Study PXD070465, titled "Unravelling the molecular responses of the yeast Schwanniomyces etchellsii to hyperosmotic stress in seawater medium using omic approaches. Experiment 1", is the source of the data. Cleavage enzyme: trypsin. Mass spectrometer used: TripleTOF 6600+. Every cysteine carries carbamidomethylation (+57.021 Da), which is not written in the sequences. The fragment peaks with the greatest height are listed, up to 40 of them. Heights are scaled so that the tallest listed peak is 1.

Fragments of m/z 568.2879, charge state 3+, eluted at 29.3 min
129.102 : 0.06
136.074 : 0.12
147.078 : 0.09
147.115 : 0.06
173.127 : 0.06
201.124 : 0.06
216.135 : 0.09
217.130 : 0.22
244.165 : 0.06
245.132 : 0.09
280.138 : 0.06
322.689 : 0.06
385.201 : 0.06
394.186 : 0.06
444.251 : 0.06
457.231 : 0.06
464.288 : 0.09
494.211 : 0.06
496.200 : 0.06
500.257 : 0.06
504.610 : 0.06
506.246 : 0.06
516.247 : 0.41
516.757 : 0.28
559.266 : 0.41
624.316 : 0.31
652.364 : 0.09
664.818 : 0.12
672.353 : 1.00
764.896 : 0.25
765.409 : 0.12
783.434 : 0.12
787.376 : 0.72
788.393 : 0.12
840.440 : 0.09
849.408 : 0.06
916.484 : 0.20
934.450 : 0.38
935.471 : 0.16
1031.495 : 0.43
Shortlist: {"SKIDDLPFYCIGFK": "99%"}
Mods: only the fixed ones | Formula: C80H119N17O22S | Intensity explained: 65% | Residues whose order the peaks leave open: S1-K2, I3-D4, I11-F13
Ions assigned: y1-H2O = 129.10; imm. Y = 136.07; y1 = 147.12; b2 = 216.14; b5++ = 280.14; b7++ = 385.20; y6++ = 394.19; b4 = 444.25; y4 = 464.29; y8++ = 516.25; b5 = 559.27; y5 = 624.32; b6 = 672.35; y6 = 787.38; b8 = 916.48; y7 = 934.45; y8 = 1031.50